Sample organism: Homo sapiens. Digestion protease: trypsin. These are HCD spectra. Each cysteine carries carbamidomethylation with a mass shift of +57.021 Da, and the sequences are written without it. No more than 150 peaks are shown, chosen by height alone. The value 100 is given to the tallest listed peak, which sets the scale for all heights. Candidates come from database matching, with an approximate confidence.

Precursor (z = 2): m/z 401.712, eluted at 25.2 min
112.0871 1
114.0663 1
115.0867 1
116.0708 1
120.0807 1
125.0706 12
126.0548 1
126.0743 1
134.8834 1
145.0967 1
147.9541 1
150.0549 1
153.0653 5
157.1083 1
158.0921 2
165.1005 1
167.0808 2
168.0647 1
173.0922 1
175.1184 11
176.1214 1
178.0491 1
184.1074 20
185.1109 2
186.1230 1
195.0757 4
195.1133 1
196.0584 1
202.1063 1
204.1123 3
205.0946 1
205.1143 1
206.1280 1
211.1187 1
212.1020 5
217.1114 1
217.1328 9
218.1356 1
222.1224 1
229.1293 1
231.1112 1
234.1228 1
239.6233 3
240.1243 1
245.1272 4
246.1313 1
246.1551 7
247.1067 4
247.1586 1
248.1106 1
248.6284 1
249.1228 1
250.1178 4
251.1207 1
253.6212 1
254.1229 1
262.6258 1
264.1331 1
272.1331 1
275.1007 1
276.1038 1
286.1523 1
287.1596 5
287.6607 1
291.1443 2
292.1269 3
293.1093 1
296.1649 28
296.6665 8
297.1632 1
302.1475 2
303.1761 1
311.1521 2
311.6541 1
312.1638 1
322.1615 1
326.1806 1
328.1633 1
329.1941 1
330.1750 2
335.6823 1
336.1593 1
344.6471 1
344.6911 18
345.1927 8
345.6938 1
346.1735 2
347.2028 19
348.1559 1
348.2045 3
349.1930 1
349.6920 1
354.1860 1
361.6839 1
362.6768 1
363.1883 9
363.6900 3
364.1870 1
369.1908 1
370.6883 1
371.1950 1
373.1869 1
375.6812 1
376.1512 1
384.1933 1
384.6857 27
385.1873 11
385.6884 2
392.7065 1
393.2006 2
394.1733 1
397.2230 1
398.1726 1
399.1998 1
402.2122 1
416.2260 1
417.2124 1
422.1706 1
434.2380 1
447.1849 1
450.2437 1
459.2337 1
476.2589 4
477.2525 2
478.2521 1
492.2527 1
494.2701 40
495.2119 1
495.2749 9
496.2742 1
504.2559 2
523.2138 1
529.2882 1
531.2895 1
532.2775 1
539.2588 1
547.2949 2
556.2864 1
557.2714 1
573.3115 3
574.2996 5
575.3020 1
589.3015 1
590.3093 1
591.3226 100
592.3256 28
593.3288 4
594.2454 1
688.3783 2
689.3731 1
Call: NPPFTAR 0.99
Modified residues: none; Backbone bonds with an ion: 6 of 6
Peak assignments:
* 175.1184 = y1+
* 246.1551 = y2+
* 347.2028 = y3+
* 494.2701 = y4+
* 591.3226 = y5+
* 296.1649 = y5++
* 688.3783 = y6+
* 344.6911 = y6++
* 212.1020 = b2+
* 557.2714 = b5+
* 157.1083 = y1-H2O+
* 158.0921 = y1-NH3+
* 229.1293 = y2-NH3+
* 329.1941 = y3-H2O+
* 330.1750 = y3-NH3+
* 476.2589 = y4-H2O+
* 573.3115 = y5-H2O+
* 574.2996 = y5-NH3+
* 287.1596 = y5-H2O++
* 335.6823 = y6-H2O++
* 195.0757 = b2-NH3+
* 291.1443 = b3-H2O+
* 292.1269 = b3-NH3+
* 539.2588 = b5-H2O+
* 184.1074 = a2+
* 392.7065 = p-H2O++
* 393.2006 = p-NH3++
* 145.0967 = int. TA-CO
* 173.0922 = int. TA
* 195.1133 = int. PP
* 217.1328 = int. PF-CO
* 231.1112 = int. FT-H2O
* 245.1272 = int. PF
* 249.1228 = int. FT
* 328.1633 = int. PFT-H2O
* 346.1735 = int. PFT
* 417.2124 = int. PFTA
* 112.0871 = immonium R-NH3
* 120.0807 = immonium F
* 176.1214 = y1+ 13C
* 185.1109 = a2+ 13C
* 218.1356 = int. PF-CO 13C
* 246.1313 = int. PF 13C
* 247.1586 = y2+ 13C
* 287.6607 = y5-H2O++ 13C
* 296.6665 = y5++ 13C
* 345.1927 = y6++ 13C
* 345.6938 = y6++ 13C2
* 348.2045 = y3+ 13C
* 495.2749 = y4+ 13C
* 496.2742 = y4+ 13C2
* 575.3020 = y5-NH3+ 13C
* 592.3256 = y5+ 13C
* 593.3288 = y5+ 13C2